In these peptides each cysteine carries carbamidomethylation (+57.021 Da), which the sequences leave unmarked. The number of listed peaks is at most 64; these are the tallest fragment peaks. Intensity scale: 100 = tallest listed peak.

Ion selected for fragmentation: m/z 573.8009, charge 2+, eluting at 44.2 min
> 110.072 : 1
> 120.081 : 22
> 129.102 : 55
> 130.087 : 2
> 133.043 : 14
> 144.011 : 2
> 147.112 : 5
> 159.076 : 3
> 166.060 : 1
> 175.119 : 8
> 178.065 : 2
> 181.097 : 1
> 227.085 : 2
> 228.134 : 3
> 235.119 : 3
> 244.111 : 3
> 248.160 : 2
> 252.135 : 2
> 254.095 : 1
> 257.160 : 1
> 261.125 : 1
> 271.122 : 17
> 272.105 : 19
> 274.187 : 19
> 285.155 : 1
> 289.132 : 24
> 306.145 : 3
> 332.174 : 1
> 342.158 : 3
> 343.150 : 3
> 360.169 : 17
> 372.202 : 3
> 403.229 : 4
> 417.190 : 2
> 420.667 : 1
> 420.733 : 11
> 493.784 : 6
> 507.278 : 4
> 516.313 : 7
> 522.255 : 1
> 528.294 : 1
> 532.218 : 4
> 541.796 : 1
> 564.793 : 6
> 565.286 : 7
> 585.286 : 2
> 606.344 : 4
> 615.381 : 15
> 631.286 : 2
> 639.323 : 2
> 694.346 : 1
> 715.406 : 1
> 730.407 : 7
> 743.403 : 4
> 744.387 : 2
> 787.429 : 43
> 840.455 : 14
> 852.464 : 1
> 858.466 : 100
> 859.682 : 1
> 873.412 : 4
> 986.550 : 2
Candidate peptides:
* CKAGDVIEVR | 99%
Elemental formula: C47H83N15O16S | Precursor error: +0.8 ppm | Bond coverage: 9 of 9 | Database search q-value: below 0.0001 | Order taken from the database: none
Peak labels:
* 858.466 = y8
* 787.429 = y7
* 289.132 = b2
* 272.105 = b2-NH3
* 274.187 = y2
* 271.122 = b2-H2O
* 360.169 = b3
* 615.381 = y5
* 840.455 = y8-H2O
* 133.043 = a1
* 420.733 = y8-H2O++
* 175.119 = y1
* 730.407 = y6
* 565.286 = p-NH3++
* 516.313 = y4
* 564.793 = p-H2O++
* 493.784 = y9++
* 532.218 = b5
* 403.229 = y3
* 873.412 = b8
* 342.158 = b3-H2O
* 417.190 = b4
* 631.286 = b6
* 257.160 = y2-NH3
* 332.174 = a3

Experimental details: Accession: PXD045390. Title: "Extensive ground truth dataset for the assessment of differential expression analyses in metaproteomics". Enzyme used for proteolysis: trypsin. Fragmentation was carried out by HCD, with Orbitrap Exploris 480 as the instrument.